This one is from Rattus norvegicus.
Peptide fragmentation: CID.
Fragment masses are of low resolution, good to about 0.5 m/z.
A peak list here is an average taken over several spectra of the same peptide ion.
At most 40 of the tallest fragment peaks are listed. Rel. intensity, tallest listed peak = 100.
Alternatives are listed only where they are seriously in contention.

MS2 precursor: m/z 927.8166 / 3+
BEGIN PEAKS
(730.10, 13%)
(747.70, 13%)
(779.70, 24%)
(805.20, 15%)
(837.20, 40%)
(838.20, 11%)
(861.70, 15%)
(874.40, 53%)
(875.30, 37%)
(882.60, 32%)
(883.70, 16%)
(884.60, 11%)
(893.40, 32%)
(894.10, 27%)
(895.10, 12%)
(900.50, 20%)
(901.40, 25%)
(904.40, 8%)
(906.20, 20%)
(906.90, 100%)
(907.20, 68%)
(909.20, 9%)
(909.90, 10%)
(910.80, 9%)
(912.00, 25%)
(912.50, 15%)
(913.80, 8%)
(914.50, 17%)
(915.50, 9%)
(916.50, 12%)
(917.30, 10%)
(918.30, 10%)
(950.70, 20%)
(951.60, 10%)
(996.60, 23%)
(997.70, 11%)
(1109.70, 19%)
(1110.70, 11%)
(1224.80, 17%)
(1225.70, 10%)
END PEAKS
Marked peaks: 730.10 b12^2; 779.70 y14^2 or b13^2; 837.20 b14^2; 882.60 y8; 883.70 y8+i; 893.40 b15^2; 912.50 y16^2; 950.70 b16^2; 996.60 y9; 997.70 y9+i; 1109.70 y10; 1110.70 y10+i; 1224.80 y11; 1225.70 y11+i
Call: GM[Oxidation]RPNKEEHESFVDINPLTGIILR (high, 90%)
Modified residues: oxidation on M2
Share of listed intensity explained: 33%
Organism: Rattus norvegicus